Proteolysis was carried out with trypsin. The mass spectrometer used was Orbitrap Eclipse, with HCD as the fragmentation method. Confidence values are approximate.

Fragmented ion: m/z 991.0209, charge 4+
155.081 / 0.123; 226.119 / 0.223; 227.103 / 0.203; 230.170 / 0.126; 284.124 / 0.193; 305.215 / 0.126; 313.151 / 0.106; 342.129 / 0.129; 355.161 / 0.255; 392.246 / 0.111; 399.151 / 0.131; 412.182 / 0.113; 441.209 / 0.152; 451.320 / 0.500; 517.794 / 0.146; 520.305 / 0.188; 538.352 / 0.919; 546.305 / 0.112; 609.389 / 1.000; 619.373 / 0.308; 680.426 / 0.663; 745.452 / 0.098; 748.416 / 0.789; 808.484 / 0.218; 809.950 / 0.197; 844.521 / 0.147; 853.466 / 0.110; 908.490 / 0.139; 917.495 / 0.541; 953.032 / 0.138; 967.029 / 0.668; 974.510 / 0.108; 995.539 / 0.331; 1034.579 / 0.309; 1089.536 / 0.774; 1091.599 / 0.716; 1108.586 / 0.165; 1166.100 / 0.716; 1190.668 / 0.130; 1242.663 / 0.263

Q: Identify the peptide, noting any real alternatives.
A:
1) (+304.21)-SQVEPEDPK(+304.21)SQVGPEDPQSQVGPEQAASK(+304.21): very strong, 99%

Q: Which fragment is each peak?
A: 155.081 GP internal | 226.119 PQ internal | 227.103 EP internal | 284.124 GPE internal | 305.215 whole tag | 313.151 PQS internal | 342.129 PED internal | 355.161 PEQ internal | 392.246 b1 | 399.151 GPED internal | 412.182 GPEQ internal | 441.209 PQSQ internal | 451.320 y1 | 517.794 y7++ | 520.305 b2 | 538.352 y2 | 546.305 y8++ | 609.389 y3 | 619.373 b3 | 680.426 y4 | 745.452 PK(+304.21)SQ internal | 748.416 b4 | 808.484 y5 | 809.950 b9++ | 844.521 PK(+304.21)SQV internal | 853.466 b10++ | 908.490 b11-H2O++ | 917.495 b11++ | 967.029 b12++ | 974.510 b6 | 995.539 b13++ | 1034.579 y7 | 1089.536 b7 | 1091.599 y8 | 1108.586 b15++ | 1166.100 b16++ | 1190.668 y9

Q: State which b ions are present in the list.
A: b1, b2, b3, b4, b6, b7, b9, b10, b11, b12, b13, b15 and b16.

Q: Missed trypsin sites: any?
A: Uncut after K9; total 1.